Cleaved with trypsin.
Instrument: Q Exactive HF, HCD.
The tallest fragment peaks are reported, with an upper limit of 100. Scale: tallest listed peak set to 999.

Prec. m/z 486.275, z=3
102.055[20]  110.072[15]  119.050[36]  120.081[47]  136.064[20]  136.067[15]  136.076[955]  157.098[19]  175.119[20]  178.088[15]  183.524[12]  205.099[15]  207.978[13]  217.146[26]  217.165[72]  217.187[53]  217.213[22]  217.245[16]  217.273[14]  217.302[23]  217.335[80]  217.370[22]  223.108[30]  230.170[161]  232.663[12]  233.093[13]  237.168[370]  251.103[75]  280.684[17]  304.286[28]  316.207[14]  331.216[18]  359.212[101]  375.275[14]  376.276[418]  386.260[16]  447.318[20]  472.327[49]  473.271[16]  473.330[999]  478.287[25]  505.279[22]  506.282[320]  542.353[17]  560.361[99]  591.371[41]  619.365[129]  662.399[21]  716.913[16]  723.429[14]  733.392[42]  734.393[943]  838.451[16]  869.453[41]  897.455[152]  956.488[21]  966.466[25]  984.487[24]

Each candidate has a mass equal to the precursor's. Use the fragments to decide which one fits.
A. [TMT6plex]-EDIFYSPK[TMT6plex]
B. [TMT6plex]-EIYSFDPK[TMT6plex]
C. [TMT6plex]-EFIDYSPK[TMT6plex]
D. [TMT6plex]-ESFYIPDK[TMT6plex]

C fits best. How many b and y ions does each candidate match? 10 for A, 6 for B, 13 for C and 4 for D.

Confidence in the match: almost certain, 99%
Explained peaks:
m/z 376.276: y_1
m/z 473.330: y_2
m/z 237.168: y_2 2+
m/z 560.361: y_3
m/z 280.684: y_3 2+
m/z 723.429: y_4
m/z 838.451: y_5
m/z 359.212: b_1
m/z 506.282: b_2
m/z 619.365: b_3
m/z 734.393: b_4
m/z 897.455: b_5
m/z 984.487: b_6
m/z 542.353: y_3-H2O
m/z 331.216: a_1
m/z 478.287: a_2
m/z 591.371: a_3
m/z 956.488: a_6
m/z 223.108: internal-YS-CO
m/z 233.093: internal-YS-H2O
m/z 251.103: internal-YS
m/z 102.055: immonium E
m/z 120.081: immonium F
m/z 136.076: immonium Y
m/z 230.170: whole tag